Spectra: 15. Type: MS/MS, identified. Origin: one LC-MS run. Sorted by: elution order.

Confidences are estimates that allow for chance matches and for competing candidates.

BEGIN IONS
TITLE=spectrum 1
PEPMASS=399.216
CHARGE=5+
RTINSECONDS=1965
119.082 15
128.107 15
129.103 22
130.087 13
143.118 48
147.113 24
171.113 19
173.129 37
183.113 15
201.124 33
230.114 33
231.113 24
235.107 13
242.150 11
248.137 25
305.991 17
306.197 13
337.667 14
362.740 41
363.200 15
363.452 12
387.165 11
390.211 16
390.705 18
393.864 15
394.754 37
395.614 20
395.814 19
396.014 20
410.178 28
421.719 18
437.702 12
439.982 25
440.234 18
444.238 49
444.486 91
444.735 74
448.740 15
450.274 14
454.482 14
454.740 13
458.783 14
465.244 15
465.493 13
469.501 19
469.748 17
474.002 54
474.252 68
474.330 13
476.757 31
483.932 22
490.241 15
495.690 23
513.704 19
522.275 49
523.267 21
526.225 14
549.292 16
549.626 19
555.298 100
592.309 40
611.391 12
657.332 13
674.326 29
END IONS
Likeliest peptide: VTQVDGHSSKNDIHTLLK (90%)
Precursor neutral mass: 1991.044 Da
Annotated peaks:
  555.298 y15(3+)
  522.275 y14(3+)
  362.740 y6(2+)
  173.129 a2
  201.124 b2
  147.113 y1
  129.103 y1-18
  483.932 y13(3+)
  395.614 precursor-18(5+)
  396.014 precursor-17(5+) isotope
  395.814 precursor-17(5+)
  183.113 b2-18
  306.197 y5(2+)
  474.330 y4
  130.087 y1-17
  611.391 y5

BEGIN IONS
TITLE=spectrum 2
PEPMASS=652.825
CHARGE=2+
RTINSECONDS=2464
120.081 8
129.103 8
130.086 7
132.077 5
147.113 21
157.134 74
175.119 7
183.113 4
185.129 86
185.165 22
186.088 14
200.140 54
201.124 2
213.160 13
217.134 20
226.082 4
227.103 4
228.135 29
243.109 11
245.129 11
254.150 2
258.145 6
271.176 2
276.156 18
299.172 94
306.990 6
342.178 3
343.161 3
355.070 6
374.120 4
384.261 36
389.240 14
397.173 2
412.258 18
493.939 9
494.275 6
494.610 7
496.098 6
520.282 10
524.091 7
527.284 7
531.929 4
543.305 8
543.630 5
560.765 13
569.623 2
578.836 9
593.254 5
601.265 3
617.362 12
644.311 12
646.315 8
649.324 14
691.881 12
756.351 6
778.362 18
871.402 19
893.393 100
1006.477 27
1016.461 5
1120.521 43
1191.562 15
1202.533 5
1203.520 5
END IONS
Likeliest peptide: LANIDEEMLQ[+0.9840]K (99%)
Precursor neutral mass: 1303.635 Da
Annotated peaks:
  893.393 y7
  299.172 b3
  185.129 b2
  157.134 a2
  200.140 int(NI-28)
  1120.521 y9
  384.261 a4
  228.135 int(NI)
  1006.477 y8
  147.113 y1
  412.258 b4
  276.156 y2
  778.362 y6
  1191.562 y10
  649.324 y5
  389.240 y3
  186.088 int(AN)
  560.765 y9(2+)
  644.311 precursor-17(2+)
  520.282 y4
  129.103 y1-18
  130.086 y1-17
  527.284 b5
  258.145 y2-18
  374.120 int(DEE)
  343.161 int(NID)
  271.176 a3

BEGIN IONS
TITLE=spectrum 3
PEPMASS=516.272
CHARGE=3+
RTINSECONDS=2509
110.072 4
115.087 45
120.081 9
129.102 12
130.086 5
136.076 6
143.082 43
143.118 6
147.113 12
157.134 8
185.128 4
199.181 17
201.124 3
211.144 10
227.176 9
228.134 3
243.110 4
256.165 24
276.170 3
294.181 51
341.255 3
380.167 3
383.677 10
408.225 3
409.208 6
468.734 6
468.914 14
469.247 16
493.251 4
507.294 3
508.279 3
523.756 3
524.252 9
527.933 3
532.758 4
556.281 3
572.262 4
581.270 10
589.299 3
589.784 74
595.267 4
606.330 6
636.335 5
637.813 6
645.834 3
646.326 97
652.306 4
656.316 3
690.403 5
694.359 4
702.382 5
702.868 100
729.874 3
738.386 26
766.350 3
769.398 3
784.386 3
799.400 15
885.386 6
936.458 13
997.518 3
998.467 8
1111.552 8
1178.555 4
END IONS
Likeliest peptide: AALLNQHYQVN[+0.9840]FK (95%); alternatively AALLNQHYQ[+0.9840]VNFK (5%)
These differ only in where the modification sits.
Precursor neutral mass: 1545.794 Da
Annotated peaks (top candidate):
  702.868 y11(2+)
  646.326 y10(2+)
  589.784 y9(2+)
  294.181 y2
  115.087 a2
  143.082 b2
  738.386 y12(2+)
  256.165 b3
  199.181 int(LL-28)
  469.247 y11(3+) isotope
  799.400 y6
  468.914 y11(3+)
  936.458 y7
  129.102 y1-18
  147.113 y1
  581.270 y9-17(2+)
  524.252 y8-17(2+)
  227.176 int(LL)
  120.081 Imm-F
  157.134 int(AL-28)
  136.076 Imm-Y
  409.208 y3
  468.734 y7(2+)
  637.813 y10-17(2+)
  636.335 y5
  130.086 y1-17
  185.128 int(AL)
  694.359 y11-17(2+)
  532.758 y8(2+)
  243.110 int(NQ)
  493.251 int(LNQH)
  1178.555 y9
  110.072 Imm-H
  228.134 int(LN)
  380.167 int(NQH)
  508.279 y4
  276.170 y2-18
  729.874 y12-17(2+)

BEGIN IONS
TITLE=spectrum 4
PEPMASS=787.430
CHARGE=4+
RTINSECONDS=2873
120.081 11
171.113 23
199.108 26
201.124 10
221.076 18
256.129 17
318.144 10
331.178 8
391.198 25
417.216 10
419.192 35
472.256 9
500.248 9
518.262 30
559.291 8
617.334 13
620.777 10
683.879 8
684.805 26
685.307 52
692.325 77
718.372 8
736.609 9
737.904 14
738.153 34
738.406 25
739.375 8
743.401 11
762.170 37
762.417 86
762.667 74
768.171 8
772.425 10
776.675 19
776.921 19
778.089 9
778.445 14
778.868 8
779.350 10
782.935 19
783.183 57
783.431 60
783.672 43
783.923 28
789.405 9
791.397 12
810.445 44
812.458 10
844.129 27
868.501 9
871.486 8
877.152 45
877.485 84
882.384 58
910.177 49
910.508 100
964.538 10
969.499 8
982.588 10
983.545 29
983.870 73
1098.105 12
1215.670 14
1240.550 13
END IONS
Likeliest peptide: TPGYVVTPHTMNLLKQHLEITGGQVRTR (90%)
Precursor neutral mass: 3145.691 Da
Annotated peaks:
  910.508 y24(3+) isotope
  762.417 y27(4+) isotope
  877.485 y23(3+) isotope
  762.667 y27(4+) 2nd isotope
  783.431 precursor-17(4+) isotope
  783.183 precursor-17(4+)
  910.177 y24(3+)
  877.152 y23(3+)
  810.445 y21(3+)
  762.170 y27(4+)
  419.192 b4
  738.153 y26(4+) isotope
  518.262 b5
  983.545 y26(3+)
  844.129 y22(3+)
  199.108 b2
  738.406 y26(4+) 2nd isotope
  391.198 a4
  171.113 a2
  782.935 precursor-18(4+)
  256.129 b3
  737.904 y26(4+)
  617.334 b6
  1098.105 y19(2+)
  318.144 int(PGY)
  964.538 y25(3+)
  417.216 int(PGYV)
  868.501 y15(2+)
  500.248 b5-18
  778.089 y20(3+)
  718.372 b7
  683.879 y12(2+)

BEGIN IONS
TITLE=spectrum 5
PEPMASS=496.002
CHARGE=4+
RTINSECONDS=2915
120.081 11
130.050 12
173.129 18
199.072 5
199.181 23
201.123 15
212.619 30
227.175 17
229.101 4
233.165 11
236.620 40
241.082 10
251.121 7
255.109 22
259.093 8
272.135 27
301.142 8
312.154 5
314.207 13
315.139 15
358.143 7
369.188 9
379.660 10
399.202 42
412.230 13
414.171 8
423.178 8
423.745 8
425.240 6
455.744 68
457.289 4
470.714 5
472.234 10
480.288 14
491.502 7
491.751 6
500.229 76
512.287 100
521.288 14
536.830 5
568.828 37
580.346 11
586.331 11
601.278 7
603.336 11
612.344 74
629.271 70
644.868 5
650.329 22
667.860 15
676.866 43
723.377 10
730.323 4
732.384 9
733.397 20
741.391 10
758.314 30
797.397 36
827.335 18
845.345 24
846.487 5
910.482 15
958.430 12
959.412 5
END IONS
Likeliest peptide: DRPMEESLLLFEAM[+15.9949]RK (99%)
Precursor neutral mass: 1979.979 Da
Annotated peaks:
  512.287 y8(2+)
  500.229 b4
  612.344 y10(2+)
  629.271 b5
  455.744 y7(2+)
  676.866 y11(2+)
  399.202 y6(2+)
  568.828 y9(2+)
  797.397 y6
  758.314 b6
  272.135 b2
  845.345 b7
  199.181 int(LL-28)
  255.109 b2-17
  650.329 y5
  733.397 y6-64
  827.335 b7-18
  173.129 int(SL-28)
  227.175 int(LL)
  910.482 y7
  667.860 y11-18(2+)
  201.123 int(SL)
  315.139 b5(2+)
  521.288 y4
  480.288 y8-64(2+)
  314.207 int(SLL)
  958.430 b8
  603.336 y10-18(2+)
  580.346 y10-64(2+)
  586.331 y5-64
  120.081 Imm-F
  472.234 a4
  741.391 y12(2+)
  379.660 b6(2+)
  241.082 int(EE-18)
  732.384 y12-18(2+)
  369.188 b3
  423.745 y7-64(2+)
  414.171 b7-18(2+)
  423.178 b7(2+)
  259.093 int(EE)
  601.278 a5
  358.143 int(PME)
  491.502 precursor-18(4+)
  491.751 precursor-18(4+) isotope
  536.830 y9-64(2+)
  470.714 b8-18(2+)
  846.487 y7-64
  644.868 y11-64(2+)
  730.323 a6
  457.289 y4-64
  229.101 int(PM)

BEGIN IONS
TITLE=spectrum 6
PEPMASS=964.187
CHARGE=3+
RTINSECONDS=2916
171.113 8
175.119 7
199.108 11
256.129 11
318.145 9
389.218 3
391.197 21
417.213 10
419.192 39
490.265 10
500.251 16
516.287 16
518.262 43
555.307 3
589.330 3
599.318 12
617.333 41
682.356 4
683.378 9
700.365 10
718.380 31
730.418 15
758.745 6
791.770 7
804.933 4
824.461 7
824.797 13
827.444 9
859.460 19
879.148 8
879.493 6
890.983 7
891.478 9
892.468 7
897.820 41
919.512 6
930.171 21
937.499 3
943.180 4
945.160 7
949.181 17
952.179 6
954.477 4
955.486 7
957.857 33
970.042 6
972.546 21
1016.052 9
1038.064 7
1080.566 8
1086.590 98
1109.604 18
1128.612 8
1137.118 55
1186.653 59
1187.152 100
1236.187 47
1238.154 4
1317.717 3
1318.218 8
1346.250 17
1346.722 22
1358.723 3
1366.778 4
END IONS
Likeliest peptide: TPGYVVTPHTMNLLKQHLEITGGQVR selected as M+1 (90%)
Precursor neutral mass: 2889.539 Da (M+1 peak)
Annotated peaks:
  1187.152 y21(2+) isotope
  1086.590 y19(2+)
  1186.653 y21(2+)
  1137.118 b20(2+)
  1236.187 y22(2+)
  518.262 b5
  617.333 b6
  897.820 y24(3+)
  419.192 b4
  957.857 precursor-18(3+)
  718.380 b7
  972.546 y9
  391.197 a4
  930.171 y25(3+)
  859.460 y8
  1109.604 y10
  1346.250 y24(2+)
  516.287 y5
  500.251 b5-18
  730.418 y7
  599.318 b6-18
  256.129 b3
  199.108 b2
  490.265 a5
  700.365 b7-18
  417.213 int(PGYV)
  891.478 b16(2+) isotope
  683.378 y12(2+)
  1016.052 b18(2+)
  318.145 int(PGY)
  171.113 a2
  1318.218 y23(2+) isotope
  1080.566 b19(2+)
  1128.612 b20-17(2+)
  890.983 b16(2+)
  1038.064 y18(2+)
  175.119 y1
  555.307 y10(2+)
  1317.717 y23(2+)

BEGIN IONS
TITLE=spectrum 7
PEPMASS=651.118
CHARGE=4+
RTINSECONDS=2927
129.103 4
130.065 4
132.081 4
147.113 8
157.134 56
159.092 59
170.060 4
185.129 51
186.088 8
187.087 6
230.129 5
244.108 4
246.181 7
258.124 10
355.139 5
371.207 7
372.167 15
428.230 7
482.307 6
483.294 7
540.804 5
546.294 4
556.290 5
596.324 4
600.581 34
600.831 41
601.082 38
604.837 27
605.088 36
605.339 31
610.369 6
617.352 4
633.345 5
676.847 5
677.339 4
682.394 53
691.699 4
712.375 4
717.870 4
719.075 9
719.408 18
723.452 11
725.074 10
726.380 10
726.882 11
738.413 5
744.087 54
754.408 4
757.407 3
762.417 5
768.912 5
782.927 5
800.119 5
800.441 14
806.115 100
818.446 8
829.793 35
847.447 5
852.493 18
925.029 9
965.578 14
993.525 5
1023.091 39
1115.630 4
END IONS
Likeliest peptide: LAWGQPVGLRHTGYVIELQHVVK selected as M+1 (90%)
Precursor neutral mass: 2600.443 Da (M+1 peak)
Annotated peaks:
  806.115 y21(3+)
  159.092 Imm-W
  157.134 a2
  744.087 y20(3+)
  682.394 y18(3+)
  185.129 b2
  1023.091 y18(2+)
  605.088 y21(4+) isotope
  829.793 y22(3+)
  605.339 y21(4+) 2nd isotope
  604.837 y21(4+)
  852.493 y7
  372.167 int(WGQ)
  965.578 y8
  723.452 y6
  258.124 int(AW)
  725.074 y19(3+)
  925.029 y16(2+)
  818.446 b15(2+)
  186.088 int(GQ)
  147.113 y1
  371.207 b3
  246.181 y2
  483.294 y8(2+)
  428.230 b4
  482.307 y4
  610.369 y5
  556.290 b5
  768.912 b14(2+)
  230.129 int(AW-28)
  244.108 int(WG)
  1115.630 y20(2+)
  129.103 y1-18

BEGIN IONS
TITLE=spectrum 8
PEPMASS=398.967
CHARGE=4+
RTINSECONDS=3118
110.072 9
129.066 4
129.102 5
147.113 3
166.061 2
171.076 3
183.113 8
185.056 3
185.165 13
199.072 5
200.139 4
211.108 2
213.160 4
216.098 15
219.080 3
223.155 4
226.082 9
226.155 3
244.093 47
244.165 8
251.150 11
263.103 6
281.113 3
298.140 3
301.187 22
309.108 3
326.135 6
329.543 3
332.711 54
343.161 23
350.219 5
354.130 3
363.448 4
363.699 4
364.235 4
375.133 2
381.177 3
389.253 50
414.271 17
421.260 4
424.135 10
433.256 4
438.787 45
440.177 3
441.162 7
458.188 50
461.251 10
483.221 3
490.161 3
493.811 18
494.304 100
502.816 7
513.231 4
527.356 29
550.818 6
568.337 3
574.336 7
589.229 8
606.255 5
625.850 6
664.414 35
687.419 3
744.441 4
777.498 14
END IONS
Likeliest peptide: NEVDMQVLHLLGPK (99%)
Precursor neutral mass: 1591.839 Da
Annotated peaks:
  494.304 y9-17(2+)
  332.711 y6(2+)
  458.188 b4
  389.253 y7(2+)
  244.093 b2
  438.787 y8(2+)
  664.414 y6
  527.356 y5
  343.161 b3
  301.187 y3
  414.271 y4
  216.098 a2
  777.498 y7
  185.165 int(VL-28)
  251.150 int(LH)
  226.082 b2-18
  110.072 Imm-H
  589.229 b5
  244.165 y2
  441.162 b4-17
  502.816 y9(2+)
  625.850 y11(2+)
  326.135 b3-17
  350.219 int(VLH)
  129.102 y1-18
  213.160 int(VL)
  223.155 int(LH-28)
  364.235 int(LHL)
  568.337 y10(2+)
  147.113 y1
  440.177 b4-18
  226.155 y2-18
  375.133 int(DMQ)

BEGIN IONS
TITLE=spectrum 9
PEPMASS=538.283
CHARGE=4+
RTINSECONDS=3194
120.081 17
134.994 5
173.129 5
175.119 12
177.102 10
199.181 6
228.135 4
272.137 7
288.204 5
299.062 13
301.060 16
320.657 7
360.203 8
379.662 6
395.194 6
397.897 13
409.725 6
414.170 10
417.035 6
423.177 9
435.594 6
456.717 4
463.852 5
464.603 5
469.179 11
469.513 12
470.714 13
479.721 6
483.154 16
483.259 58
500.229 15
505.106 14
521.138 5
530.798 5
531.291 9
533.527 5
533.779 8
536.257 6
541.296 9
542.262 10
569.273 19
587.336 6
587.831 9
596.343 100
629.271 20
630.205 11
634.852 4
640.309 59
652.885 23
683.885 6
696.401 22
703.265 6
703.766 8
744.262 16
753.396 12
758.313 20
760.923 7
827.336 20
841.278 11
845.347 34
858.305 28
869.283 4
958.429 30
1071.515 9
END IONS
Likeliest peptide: DRPMEESLLLFEAMRKGK (90%)
Precursor neutral mass: 2149.103 Da
Annotated peaks:
  845.347 b7
  958.429 b8
  827.336 b7-18
  758.313 b6
  629.271 b5
  120.081 Imm-F
  500.229 b4
  470.714 b8-18(2+)
  414.170 b7-18(2+)
  423.177 b7(2+)
  1071.515 b9
  533.779 precursor-18(4+)
  272.137 b2
  536.257 b9(2+)
  479.721 b8(2+)
  379.662 b6(2+)

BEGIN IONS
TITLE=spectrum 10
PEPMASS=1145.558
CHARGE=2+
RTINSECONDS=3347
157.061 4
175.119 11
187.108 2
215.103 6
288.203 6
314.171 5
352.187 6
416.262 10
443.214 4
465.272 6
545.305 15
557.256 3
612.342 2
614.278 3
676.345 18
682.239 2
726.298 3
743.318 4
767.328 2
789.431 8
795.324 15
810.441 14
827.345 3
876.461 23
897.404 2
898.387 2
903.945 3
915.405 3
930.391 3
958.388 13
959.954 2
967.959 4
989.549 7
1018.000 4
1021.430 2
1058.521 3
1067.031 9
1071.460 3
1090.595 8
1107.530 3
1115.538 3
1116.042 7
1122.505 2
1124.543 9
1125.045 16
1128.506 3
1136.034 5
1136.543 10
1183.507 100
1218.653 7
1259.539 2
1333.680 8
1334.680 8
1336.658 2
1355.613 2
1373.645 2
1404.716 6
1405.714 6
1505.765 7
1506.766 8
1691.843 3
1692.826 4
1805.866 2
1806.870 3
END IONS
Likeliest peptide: [+42.0106]-DVVENGETADQTLSLMEQLR (90%)
Precursor neutral mass: 2289.101 Da
Annotated peaks:
  876.461 y7
  676.345 y5
  545.305 y4
  175.119 y1
  416.262 y3
  1136.543 precursor-18(2+)
  1067.031 y19(2+)
  1090.595 y9
  1334.680 y11 isotope
  1333.680 y11
  1506.766 y13 isotope
  789.431 y6
  1505.765 y13
  989.549 y8
  1218.653 y10
  288.203 y2
  1405.714 y12 isotope
  1404.716 y12
  967.959 y17(2+)
  1691.843 y15
  1058.521 y19-17(2+)
  1806.870 y16 isotope
  767.328 b7-18
  1805.866 y16

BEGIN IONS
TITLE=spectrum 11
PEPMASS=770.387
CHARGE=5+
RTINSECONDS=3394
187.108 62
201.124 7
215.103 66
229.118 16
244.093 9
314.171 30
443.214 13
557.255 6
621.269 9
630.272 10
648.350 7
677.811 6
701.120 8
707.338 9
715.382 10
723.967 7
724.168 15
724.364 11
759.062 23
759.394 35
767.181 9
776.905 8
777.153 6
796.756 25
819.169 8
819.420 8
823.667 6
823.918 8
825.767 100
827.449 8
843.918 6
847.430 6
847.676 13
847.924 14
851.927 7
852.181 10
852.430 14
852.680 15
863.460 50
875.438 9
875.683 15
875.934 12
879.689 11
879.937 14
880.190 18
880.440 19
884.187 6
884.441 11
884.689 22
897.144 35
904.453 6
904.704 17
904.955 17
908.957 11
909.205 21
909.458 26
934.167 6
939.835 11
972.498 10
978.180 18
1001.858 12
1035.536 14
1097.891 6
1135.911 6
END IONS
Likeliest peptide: DVVENGETADQTLSLMEQLRGEALKFHKPGENYK selected as M+1 (90%)
Precursor neutral mass: 3846.899 Da (M+1 peak)
Annotated peaks:
  825.767 y21(3+)
  215.103 b2
  187.108 a2
  863.460 y22(3+)
  897.144 y23(3+)
  759.394 y19(3+) isotope
  314.171 b3
  796.756 y20(3+)
  759.062 y19(3+)
  978.180 y25(3+)
  229.118 int(VE)
  1035.536 y27(3+)
  443.214 b4
  1001.858 y26(3+)
  939.835 y24(3+)
  972.498 y8
  715.382 y18(3+)
  707.338 y6
  244.093 int(EN)
  201.124 int(LS)
  557.255 b5

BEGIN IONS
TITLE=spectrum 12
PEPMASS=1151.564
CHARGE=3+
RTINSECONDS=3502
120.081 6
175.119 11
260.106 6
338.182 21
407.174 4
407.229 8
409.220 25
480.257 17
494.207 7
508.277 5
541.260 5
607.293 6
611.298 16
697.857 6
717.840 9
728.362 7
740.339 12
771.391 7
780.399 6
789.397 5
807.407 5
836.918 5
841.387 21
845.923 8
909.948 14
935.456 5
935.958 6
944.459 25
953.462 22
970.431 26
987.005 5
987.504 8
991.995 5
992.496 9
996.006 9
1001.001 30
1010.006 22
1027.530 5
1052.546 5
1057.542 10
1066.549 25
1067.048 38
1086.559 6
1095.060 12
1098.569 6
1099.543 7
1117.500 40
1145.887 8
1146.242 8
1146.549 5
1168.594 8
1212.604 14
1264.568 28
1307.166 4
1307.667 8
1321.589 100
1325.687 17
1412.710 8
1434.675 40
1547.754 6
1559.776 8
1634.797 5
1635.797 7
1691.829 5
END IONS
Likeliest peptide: ESPNITDRWILSFMQSLIGFFETEMAAYR (99%)
Precursor neutral mass: 3451.670 Da
Annotated peaks:
  1321.589 y11
  1434.675 y12
  1117.500 y9
  1067.048 b18(2+) isotope
  1001.001 b17-18(2+)
  1264.568 y10
  970.431 y8
  1066.549 b18(2+)
  409.220 y3
  944.459 b16-18(2+)
  953.462 b16(2+)
  1010.006 b17(2+)
  338.182 y2
  841.387 y7
  480.257 y4
  1325.687 b11
  611.298 y5
  909.948 b15(2+)
  1212.604 b10
  740.339 y6
  1095.060 b19(2+)
  175.119 y1
  1057.542 b18-18(2+)
  717.840 y12(2+)
  1168.594 b20(2+)
  1307.667 b11-18
  1412.710 b12
  1559.776 b13
  1145.887 precursor-17(3+)
  845.923 b14(2+)
  771.391 b13-18(2+)
  1635.797 y14 isotope
  494.207 int(SFMQ)
  780.399 b13(2+)
  260.106 int(MQ)
  1547.754 y13
  697.857 b12-18(2+)
  120.081 Imm-F
  836.918 b14-18(2+)
  1634.797 y14
  541.260 b5
  407.174 int(FMQ)

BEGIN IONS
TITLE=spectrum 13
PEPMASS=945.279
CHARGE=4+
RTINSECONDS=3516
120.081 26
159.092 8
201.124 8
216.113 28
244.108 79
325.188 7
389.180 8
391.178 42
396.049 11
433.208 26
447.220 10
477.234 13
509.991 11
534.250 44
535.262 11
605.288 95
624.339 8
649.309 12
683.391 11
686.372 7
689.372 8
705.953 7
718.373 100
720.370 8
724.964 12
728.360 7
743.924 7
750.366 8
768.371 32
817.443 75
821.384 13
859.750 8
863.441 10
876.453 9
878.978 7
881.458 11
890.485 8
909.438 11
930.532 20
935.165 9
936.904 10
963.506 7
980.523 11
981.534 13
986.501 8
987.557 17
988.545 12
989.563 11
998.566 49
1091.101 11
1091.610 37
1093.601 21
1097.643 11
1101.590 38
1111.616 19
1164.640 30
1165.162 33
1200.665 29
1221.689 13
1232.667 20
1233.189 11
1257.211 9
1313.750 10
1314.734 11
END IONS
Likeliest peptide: GWFYTLLVLATALFGQPPFKNVIVNGLVLASDGQK selected as M+1 (90%)
Precursor neutral mass: 3777.087 Da (M+1 peak)
Annotated peaks:
  718.373 y7
  605.288 y6
  244.108 b2
  817.443 y8
  998.566 y19(2+)
  534.250 y5
  391.178 b3
  1101.590 y11
  1091.610 y21(2+) isotope
  768.371 b6
  1164.640 b10
  1200.665 y12
  216.113 a2
  120.081 Imm-F
  1093.601 b9
  1232.667 b22(2+)
  930.532 y9
  987.557 y10
  981.534 b8 isotope
  683.391 int(PPFKNV)
  980.523 b8
  881.458 b7
  1091.101 y21(2+)
  989.563 y19-18(2+)
  1313.750 y13
  447.220 y4
  863.441 b7-18
  159.092 Imm-W
  750.366 b6-18

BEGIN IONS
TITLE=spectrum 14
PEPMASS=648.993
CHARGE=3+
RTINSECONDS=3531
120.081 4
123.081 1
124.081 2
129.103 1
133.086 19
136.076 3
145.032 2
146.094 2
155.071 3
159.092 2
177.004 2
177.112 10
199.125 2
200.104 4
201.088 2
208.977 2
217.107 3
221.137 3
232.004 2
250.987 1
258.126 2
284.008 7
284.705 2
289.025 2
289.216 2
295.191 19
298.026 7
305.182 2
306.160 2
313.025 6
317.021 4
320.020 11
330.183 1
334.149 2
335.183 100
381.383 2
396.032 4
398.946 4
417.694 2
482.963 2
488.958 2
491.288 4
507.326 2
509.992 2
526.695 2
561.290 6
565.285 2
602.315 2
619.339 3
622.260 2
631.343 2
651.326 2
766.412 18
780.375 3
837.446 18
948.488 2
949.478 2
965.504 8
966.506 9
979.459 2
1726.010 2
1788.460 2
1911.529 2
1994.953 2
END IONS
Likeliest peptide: WFGFLEAQQAFQSVGTK selected as M+1 (90%)
Precursor neutral mass: 1943.957 Da (M+1 peak)
Annotated peaks:
  766.412 y7
  837.446 y8
  966.506 y9 isotope
  965.504 y9
  491.288 y5
  120.081 Imm-F
  619.339 y6
  780.375 b6
  306.160 a2
  948.488 y9-17
  651.326 b5
  305.182 y3
  602.315 y6-17
  979.459 b8
  334.149 b2
  159.092 Imm-W
  129.103 y1-18

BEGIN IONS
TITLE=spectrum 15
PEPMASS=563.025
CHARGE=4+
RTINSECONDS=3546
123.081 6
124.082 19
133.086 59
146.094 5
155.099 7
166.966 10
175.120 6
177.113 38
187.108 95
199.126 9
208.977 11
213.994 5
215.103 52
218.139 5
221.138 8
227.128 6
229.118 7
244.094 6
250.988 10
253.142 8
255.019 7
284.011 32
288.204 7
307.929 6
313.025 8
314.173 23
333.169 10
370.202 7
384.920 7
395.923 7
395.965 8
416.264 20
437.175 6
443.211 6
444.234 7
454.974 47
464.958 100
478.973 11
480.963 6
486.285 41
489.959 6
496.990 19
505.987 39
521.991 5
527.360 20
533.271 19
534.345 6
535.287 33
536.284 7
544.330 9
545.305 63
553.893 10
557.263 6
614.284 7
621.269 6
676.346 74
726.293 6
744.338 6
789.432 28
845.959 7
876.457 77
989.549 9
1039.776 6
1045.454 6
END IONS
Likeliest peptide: DVVENGETADQTLSLMEQLR selected as M+1 (90%)
Precursor neutral mass: 2248.071 Da (M+1 peak)
Annotated peaks:
  187.108 a2
  876.457 y7
  676.346 y5
  545.305 y4
  215.103 b2
  789.432 y6
  314.173 b3
  416.264 y3
  989.549 y8
  288.204 y2
  614.284 b6
  175.120 y1
  557.263 b5
  443.211 b4
  726.293 b7-17

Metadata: The sample material stems from Homo sapiens. Enzyme: trypsin. Fragmented using HCD.